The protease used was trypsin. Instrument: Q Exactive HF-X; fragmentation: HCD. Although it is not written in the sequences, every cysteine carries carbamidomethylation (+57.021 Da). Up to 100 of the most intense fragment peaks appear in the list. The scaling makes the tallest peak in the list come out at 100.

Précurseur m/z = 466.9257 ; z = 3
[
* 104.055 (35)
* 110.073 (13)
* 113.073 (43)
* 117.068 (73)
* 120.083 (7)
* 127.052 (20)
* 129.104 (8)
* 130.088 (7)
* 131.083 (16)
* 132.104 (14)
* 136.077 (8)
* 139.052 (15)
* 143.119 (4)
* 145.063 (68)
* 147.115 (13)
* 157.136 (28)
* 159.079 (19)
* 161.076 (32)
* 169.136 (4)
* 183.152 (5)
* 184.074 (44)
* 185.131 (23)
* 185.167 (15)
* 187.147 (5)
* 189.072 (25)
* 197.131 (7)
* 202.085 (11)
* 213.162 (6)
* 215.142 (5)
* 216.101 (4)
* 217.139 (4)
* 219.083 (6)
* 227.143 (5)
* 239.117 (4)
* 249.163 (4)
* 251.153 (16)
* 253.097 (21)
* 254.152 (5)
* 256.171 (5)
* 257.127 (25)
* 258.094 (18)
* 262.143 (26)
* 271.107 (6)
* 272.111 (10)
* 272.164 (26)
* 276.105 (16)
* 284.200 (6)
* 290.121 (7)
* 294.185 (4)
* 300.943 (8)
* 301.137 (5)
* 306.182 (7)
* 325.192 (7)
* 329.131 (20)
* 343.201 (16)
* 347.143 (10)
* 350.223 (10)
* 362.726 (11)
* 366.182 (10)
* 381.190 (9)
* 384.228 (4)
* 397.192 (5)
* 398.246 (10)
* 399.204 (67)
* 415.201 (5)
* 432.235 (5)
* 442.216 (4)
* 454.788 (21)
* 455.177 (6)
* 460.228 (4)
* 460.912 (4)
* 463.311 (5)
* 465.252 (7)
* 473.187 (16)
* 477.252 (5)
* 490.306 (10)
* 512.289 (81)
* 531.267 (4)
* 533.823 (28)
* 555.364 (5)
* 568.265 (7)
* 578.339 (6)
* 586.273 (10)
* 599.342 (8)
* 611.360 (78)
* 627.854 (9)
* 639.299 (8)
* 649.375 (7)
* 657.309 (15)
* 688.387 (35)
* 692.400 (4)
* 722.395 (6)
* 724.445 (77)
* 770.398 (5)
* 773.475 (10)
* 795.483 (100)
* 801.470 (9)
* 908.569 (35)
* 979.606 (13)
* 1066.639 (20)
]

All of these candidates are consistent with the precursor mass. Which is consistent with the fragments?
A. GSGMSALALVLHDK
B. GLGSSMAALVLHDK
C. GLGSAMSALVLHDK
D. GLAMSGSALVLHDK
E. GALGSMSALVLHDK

Candidate A, GSGMSALALVLHDK. Per candidate, the matched b and y ions number 20 for A, 10 for B, 10 for C, 11 for D and 10 for E.

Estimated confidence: 0.99
Annotation:
104.055	imm(M)
110.073	imm(H)
117.068	a2
127.052	b2-H2O
129.104	y1-H2O
130.088	y1-NH3
131.083	int(SA-CO)
145.063	b2
147.115	y1
157.136	int(AL-CO)
159.079	int(SA)
161.076	int(GM-CO)
184.074	b3-H2O
185.131	int(AL)
185.167	int(LV-CO)
189.072	int(GM)
202.085	b3
213.162	int(LV)
219.083	int(MS)
251.153	int(LH)
253.097	int(HD)
254.152	int(SAL-H2O)
256.171	int(ALA)
258.094	int(SGM-H2O)
262.143	y2
272.111	int(MSA-H2O)
272.164	int(SAL)
276.105	int(SGM)
284.200	int(ALV)
290.121	int(MSA)
306.182	y5^2
343.201	int(SALA)
347.143	int(GMSA)
350.223	int(VLH)
362.726	y6^2
366.182	int(LHD)
381.190	y3-H2O
398.246	y7^2
399.204	y3
454.788	y8^2
463.311	int(LVLH)
465.252	int(VLHD)
473.187	b6-H2O
490.306	y9^2
512.289	y4
533.823	y10^2
586.273	b7-H2O
599.342	y11^2
611.360	y5
627.854	y12^2
657.309	b8-H2O
724.445	y6
770.398	b9-H2O
795.483	y7
908.569	y8
979.606	y9
1066.639	y10